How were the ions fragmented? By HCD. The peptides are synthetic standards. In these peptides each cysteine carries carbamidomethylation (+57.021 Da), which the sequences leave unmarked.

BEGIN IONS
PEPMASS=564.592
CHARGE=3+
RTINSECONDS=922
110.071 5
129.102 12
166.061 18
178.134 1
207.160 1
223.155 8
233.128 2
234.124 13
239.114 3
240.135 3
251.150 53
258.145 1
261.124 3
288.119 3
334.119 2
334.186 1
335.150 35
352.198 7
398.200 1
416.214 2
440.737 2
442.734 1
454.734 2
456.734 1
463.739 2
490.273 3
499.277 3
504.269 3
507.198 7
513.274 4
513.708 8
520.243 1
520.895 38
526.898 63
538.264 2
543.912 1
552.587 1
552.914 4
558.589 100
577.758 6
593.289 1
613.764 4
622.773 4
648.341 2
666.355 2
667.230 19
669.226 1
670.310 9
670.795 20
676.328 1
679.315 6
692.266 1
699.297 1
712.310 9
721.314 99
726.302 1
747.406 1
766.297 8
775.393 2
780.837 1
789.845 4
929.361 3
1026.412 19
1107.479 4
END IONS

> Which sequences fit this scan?
1) IHTGEKPYVCGDCR [near certain, 99%]

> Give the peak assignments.
parent-H2O^3 = 558.59, y12^2 = 721.31, y13^3 = 526.90, b2 = 251.15, y2 = 335.15, y11^2 = 670.80, y5 = 667.23, y8 = 1026.41, b12-H2O^2 = 670.31, y12-H2O^2 = 712.31, y6 = 766.30, y8^2 = 513.71, a2 = 223.16, y4 = 507.20, b3 = 352.20, y9^2 = 577.76, b12^2 = 679.32, H immonium = 110.07, b9^2 = 513.27, y13^2 = 789.85, int HT = 239.11, int TGE = 288.12, y7 = 929.36, int EK-H2O = 240.14, b9-H2O^2 = 504.27, int PY = 261.12, int TGEK = 416.21, b5 = 538.26, b6 = 666.36, int PY-CO = 233.13, y5^2 = 334.12, b8^2 = 463.74, b6-H2O = 648.34, b8-H2O^2 = 454.73, b3-H2O = 334.19, y13-H2O^2 = 780.84, b10^2 = 593.29, int EK = 258.15